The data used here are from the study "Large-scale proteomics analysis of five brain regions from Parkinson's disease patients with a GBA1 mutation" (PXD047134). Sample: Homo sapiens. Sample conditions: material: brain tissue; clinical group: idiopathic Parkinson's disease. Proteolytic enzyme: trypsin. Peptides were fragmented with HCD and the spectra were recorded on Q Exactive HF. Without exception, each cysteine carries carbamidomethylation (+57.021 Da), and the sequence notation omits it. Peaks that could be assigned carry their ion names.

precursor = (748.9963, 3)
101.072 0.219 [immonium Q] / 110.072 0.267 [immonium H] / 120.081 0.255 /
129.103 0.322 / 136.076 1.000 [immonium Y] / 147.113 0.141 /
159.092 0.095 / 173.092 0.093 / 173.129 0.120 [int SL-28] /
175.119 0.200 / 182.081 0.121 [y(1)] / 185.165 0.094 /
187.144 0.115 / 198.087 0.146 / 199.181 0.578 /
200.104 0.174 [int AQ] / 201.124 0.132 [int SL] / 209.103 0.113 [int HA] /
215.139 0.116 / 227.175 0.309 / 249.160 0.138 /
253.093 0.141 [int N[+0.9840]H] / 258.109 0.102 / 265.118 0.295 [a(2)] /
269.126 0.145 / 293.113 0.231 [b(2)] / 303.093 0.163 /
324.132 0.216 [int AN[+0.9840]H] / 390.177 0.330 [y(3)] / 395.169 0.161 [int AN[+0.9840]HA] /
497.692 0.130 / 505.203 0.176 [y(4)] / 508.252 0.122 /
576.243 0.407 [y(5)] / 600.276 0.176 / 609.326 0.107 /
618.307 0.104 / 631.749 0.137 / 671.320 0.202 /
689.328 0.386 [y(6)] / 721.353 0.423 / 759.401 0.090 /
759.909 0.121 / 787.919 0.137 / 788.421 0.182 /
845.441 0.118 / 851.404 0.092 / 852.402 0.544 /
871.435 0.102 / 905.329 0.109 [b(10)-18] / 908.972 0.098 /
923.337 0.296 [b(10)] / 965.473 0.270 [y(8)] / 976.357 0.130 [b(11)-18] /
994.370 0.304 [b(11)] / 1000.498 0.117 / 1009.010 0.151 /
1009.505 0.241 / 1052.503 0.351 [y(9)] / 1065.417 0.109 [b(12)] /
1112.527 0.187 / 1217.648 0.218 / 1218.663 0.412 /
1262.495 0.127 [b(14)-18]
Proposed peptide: YEGSGEDGGAAAQSLYIAN[+0.9840]HAY
Confidence: high, 99%
Formula: C97H137N25O37 | Theoretical neutral mass: 2243.9607 Da | Intensity explained: 46% | Stretches of unproven order: Y1-E2, G3-A10, L15-Y16, H20-A21